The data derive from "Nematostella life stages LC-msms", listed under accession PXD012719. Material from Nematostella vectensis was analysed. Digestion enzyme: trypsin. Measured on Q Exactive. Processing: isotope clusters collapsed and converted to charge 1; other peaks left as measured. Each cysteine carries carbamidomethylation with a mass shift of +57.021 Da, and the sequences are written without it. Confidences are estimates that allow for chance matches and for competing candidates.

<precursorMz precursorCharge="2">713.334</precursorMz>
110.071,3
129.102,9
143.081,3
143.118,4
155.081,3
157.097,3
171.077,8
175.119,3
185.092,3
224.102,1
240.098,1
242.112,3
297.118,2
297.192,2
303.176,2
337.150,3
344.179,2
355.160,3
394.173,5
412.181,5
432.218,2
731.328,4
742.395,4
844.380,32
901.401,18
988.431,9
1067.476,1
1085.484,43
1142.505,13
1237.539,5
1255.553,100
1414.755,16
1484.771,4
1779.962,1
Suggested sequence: GLP[Oxidation]GPSGP[Oxidation]P[Oxidation]GEEGAR, 75%; or anything else, 25%
Assigned peaks: y1 = 175.12; y3 = 303.18; y4 = 432.22; y7 = 731.33; y8 = 844.38; y9 = 901.40; y10 = 988.43; y11 = 1085.48; y12 = 1142.51; y13 = 1255.55; y11-H2O = 1067.48; y13-H2O = 1237.54; a2 = 143.12; int P[Oxidation]G-CO = 143.08; int GP = 155.08; int PS-CO = 157.10; int P[Oxidation]G = 171.08; int PS = 185.09; int GPS-H2O = 224.10; int GPS = 242.11; int P[Oxidation]GPS = 355.16; int P[Oxidation]GPSG = 412.18